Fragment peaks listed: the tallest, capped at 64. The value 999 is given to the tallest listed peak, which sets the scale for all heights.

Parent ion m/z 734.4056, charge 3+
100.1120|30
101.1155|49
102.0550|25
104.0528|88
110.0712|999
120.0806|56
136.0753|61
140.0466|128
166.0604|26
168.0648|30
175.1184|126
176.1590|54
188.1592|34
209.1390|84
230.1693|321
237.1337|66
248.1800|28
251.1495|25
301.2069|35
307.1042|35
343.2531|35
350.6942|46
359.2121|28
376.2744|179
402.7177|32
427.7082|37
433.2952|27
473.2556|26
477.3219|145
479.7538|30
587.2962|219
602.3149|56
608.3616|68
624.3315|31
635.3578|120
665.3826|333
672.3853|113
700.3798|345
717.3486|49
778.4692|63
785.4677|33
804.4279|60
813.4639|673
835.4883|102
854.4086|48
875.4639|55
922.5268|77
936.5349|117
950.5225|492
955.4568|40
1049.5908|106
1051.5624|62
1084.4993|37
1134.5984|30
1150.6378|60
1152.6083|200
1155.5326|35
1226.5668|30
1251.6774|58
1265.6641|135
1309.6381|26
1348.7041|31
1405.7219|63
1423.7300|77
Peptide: (+229.16)-ENNILHVTDTGIGMTK(+229.16) (prob. 99%)
Formula: C89[13C]8H163N23[15N]2O30S | Monoisotopic mass: 2200.1927 Da | Error: +1.0 ppm | Intensity explained: 79% | Cleavages seen: 15 of 15 | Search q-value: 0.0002 | Organism: Nematostella vectensis | Precursor neutral mass: 2200.195 Da | Stretches of unproven order: none
Labelled peaks:
immonium E	102.0550
immonium M	104.0528
immonium H	110.0712
int. HV-CO	209.1390
tag ion	230.1693
int. HV	237.1337
int. LH	251.1495
b1	359.2121
y1	376.2744
b2	473.2556
y2	477.3219
b3	587.2962
y3	608.3616
b9-H2O++	624.3315
y4	665.3826
a4	672.3853
b4	700.3798
y5	778.4692
a5	785.4677
b5	813.4639
y6	835.4883
a6	922.5268
y7	936.5349
b6	950.5225
b7	1049.5908
y8	1051.5624
y9-H2O	1134.5984
b8	1150.6378
y9	1152.6083
y10	1251.6774
b9	1265.6641
b10-H2O	1348.7041
b11-H2O	1405.7219
b11	1423.7300

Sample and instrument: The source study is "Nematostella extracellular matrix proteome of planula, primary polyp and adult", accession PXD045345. This one is from Nematostella vectensis. Sample details: material: decellularized mesoglea (extracellular matrix). The proteins had been digested by trypsin. Mass spectrometer: Q Exactive.